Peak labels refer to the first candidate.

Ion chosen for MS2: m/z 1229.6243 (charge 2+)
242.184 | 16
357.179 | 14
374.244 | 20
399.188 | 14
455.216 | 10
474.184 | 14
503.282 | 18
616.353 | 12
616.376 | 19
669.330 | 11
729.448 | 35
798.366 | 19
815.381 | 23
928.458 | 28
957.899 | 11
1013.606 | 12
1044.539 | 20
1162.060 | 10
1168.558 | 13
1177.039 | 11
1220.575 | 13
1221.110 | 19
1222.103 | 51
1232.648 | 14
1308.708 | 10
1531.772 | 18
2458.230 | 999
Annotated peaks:
- y3, 374.244
- b4-H2O, 455.216
- y4, 503.282
- y5, 616.376
- y6, 729.448
- b7-NH3, 798.366
- b7, 815.381
- b8, 928.458
- y9, 1013.606
- parent-NH3^2+, 1221.110
- parent, 2458.230
Top candidate: IEETNEVLSSDNNGNIIIENLK - very likely
Elemental formula: C103H172N28O41; Monoisotopic mass: 2457.2235 Da; Precursor mass error: +4.3 ppm; Bond coverage: 7 of 21; Taxon: Flavobacterium johnsoniae; Measured neutral mass: 2457.234 Da

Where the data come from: The sample analysed here came from Flavobacterium johnsoniae. The sample was digested using trypsin. Spectra from timsTOF Pro.